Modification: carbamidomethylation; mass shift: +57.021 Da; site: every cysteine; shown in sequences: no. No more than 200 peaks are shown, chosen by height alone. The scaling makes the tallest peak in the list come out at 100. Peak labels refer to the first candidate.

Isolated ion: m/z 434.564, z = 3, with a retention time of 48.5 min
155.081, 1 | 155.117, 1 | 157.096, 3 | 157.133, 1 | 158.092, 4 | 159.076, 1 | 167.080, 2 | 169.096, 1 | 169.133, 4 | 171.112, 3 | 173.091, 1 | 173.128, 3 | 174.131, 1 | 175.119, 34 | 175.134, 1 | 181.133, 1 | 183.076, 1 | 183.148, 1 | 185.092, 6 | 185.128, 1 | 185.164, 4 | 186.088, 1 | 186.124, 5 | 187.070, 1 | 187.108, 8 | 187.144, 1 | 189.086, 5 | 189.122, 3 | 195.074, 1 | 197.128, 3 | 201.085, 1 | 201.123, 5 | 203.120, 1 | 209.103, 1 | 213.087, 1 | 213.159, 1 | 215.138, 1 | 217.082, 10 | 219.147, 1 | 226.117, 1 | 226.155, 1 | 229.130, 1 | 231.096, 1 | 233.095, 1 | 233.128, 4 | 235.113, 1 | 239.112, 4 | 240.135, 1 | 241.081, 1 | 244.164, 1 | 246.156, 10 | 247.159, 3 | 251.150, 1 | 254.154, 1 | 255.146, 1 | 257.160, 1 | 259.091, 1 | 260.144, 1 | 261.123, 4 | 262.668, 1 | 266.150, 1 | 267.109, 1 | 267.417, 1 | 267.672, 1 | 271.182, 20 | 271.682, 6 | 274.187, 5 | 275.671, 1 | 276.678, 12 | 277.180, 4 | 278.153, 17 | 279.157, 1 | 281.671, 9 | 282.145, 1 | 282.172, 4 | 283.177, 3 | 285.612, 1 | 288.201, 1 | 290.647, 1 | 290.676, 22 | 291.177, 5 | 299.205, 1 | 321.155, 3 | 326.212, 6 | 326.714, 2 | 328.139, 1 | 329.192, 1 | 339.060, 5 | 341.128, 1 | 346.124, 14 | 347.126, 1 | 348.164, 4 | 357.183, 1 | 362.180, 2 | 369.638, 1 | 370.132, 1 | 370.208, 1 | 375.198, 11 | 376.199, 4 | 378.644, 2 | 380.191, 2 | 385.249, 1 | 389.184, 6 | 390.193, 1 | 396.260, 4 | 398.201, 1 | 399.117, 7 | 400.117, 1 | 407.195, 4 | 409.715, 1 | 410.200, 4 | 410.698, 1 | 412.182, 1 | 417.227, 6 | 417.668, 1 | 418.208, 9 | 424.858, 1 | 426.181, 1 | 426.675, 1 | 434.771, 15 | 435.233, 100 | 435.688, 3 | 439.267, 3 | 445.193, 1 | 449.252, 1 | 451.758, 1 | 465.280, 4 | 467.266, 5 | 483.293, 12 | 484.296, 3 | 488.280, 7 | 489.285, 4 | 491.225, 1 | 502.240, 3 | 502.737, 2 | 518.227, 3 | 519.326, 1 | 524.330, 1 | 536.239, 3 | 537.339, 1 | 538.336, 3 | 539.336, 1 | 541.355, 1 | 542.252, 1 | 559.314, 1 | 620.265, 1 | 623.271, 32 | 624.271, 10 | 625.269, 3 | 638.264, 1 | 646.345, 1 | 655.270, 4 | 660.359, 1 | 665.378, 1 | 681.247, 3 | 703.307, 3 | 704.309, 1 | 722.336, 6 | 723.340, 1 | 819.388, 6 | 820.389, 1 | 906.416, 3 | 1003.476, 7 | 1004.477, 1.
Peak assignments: 278.153 -> y2 | 407.195 -> y3 | 536.239 -> y4 | 623.271 -> y5 | 722.336 -> y6 | 819.388 -> y7 | 410.200 -> y7^2 | 906.416 -> y8 | 1003.476 -> y9 | 502.240 -> y9^2 | 171.112 -> b2 | 299.205 -> b3 | 396.260 -> b4 | 483.293 -> b5 | 290.676 -> b6^2 | 260.144 -> y2-18 | 261.123 -> y2-17 | 389.184 -> y3-18 | 518.227 -> y4-18 | 445.193 -> y8-17^2 | 465.280 -> b5-18 | 281.671 -> b6-18^2 | 282.145 -> internal-PSP | 283.177 -> internal-GKP | 346.124 -> internal-SEE | 370.208 -> internal-GKPS | 279.157 -> y2 iso1 | 282.172 -> b6-18^2 iso1 | 291.177 -> b6^2 iso1 | 347.126 -> internal-SEE iso1 | 410.698 -> y7^2 iso1 | 484.296 -> b5 iso1 | 624.271 -> y5 iso1 | 625.269 -> y5 iso2 | 723.340 -> y6 iso1 | 820.389 -> y7 iso1 | 1004.477 -> y9 iso1
Candidate sequences:
1. LGKPSPVSEEMK | 99%
Modifications: none; Calculated mass: 1300.6697 Da; Intensity explained: 31%; Backbone bonds with an ion: 9 of 11

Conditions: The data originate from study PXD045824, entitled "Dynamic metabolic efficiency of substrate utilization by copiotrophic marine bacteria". Species listed for the study: Alteromonas macleodii and Ruegeria pomeroyi DSS-3. The sample: strain: DSS-3; material: cells; medium: acetate. The proteins underwent trypsin digestion. MS/MS acquired on Orbitrap Fusion.